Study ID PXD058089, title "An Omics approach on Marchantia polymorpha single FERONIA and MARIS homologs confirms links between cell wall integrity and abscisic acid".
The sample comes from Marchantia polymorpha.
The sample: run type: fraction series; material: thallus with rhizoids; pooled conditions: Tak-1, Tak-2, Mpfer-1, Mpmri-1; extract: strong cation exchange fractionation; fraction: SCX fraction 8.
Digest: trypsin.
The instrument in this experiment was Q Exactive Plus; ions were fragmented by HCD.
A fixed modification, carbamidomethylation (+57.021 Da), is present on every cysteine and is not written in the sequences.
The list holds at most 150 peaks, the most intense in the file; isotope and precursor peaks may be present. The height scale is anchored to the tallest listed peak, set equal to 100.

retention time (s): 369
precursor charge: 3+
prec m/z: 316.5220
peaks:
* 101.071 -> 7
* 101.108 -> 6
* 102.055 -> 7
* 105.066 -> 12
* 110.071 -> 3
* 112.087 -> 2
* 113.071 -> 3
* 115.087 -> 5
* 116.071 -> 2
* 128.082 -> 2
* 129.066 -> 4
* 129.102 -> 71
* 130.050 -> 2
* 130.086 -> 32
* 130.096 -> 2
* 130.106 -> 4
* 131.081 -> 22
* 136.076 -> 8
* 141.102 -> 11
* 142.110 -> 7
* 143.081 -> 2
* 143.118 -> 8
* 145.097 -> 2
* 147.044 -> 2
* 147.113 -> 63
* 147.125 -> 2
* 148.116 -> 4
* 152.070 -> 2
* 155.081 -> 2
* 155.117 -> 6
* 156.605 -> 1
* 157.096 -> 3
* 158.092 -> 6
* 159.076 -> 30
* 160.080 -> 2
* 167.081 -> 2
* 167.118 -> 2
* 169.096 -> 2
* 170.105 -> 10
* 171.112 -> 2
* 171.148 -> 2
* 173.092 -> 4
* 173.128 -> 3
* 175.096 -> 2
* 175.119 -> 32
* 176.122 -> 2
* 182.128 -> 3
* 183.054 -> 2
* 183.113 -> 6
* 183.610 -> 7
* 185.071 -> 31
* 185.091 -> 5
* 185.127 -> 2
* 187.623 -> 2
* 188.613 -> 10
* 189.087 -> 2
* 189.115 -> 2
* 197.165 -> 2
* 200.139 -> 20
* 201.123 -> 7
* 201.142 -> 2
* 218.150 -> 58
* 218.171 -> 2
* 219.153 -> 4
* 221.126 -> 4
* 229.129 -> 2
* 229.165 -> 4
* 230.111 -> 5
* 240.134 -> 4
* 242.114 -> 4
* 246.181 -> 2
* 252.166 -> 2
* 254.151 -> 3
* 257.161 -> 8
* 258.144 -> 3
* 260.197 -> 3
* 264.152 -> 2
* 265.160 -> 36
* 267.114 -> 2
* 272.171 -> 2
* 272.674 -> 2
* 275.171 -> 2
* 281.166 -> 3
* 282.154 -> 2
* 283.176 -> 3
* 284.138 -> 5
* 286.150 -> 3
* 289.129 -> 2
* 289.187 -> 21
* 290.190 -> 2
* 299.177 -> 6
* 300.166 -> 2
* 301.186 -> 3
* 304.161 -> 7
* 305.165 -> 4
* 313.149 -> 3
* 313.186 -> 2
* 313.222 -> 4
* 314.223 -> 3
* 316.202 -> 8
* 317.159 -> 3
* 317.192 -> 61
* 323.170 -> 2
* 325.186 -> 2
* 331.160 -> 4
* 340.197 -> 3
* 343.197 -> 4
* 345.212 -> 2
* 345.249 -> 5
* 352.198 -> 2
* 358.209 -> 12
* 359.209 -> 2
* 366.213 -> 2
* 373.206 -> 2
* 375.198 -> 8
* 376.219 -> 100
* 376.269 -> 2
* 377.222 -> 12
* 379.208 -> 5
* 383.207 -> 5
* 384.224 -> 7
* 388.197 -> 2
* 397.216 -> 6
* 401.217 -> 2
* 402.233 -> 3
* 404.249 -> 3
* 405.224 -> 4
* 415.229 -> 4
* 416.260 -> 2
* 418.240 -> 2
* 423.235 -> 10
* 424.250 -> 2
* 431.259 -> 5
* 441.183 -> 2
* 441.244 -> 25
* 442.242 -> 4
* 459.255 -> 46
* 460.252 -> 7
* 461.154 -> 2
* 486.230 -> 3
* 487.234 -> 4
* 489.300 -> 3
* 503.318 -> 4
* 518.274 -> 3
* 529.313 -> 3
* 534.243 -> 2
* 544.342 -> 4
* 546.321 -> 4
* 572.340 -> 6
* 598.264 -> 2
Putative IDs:
- KATTGISAAK (99%)
Modifications: none; Calculated mass: 946.5447 Da; Error: -0.6 ppm; Intensity explained: 56%; Cleavages seen: 8 of 9; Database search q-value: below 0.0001; From protein: Ig-like domain-containing protein (MARPO_0023s0068, A0A2R6XCJ3); Position in protein: 118-127; Observed mass: 946.544 Da; Order not shown by the fragments: K1-A2
Peak annotations: 376.219 [y4] | 129.102 [y1-18] | 147.113 [y1] | 218.150 [y2] | 459.255 [b5] | 130.086 [y1-17] | 159.076 [int(TG)] | 441.244 [b5-18] | 131.081 [int(TG-28)] | 289.187 [y3] | 200.139 [b2] | 358.209 [y4-18] | 377.222 [y4 iso1] | 188.613 [y4^2+] | 143.118 [int(GI-28)] | 384.224 [b4-18] | 201.123 [y2-17] | 101.108 [a1] | 183.113 [b2-17] | 572.340 [b6] | 115.087 [int(AA-28)] | 230.111 [int(SAA)] | 431.259 [a5] | 219.153 [y2 iso1] | 343.197 [int(ISAA)] | 221.126 [b5-18^2+] | 546.321 [y6] | 544.342 [a6] | 331.160 [int(ATTG)] | 148.116 [y1 iso1] | 240.134 [int(GIS-18)] | 173.092 [int(AT)] | 301.186 [b3] | 489.300 [y5] | 283.176 [b3-18] | 182.128 [b2-18] | 258.144 [int(GIS)] | 402.233 [b4] | 145.097 [y3^2+] | 155.081 [int(AT-18)] | 143.081 [int(AA)] | 201.142 [b2 iso1] | 290.190 [y3 iso1] | 160.080 [int(TG) iso1] | 171.112 [int(GI)] | 189.115 [y4^2+ iso1] | 373.206 [int(TTGI)] | 359.209 [y4-18 iso1]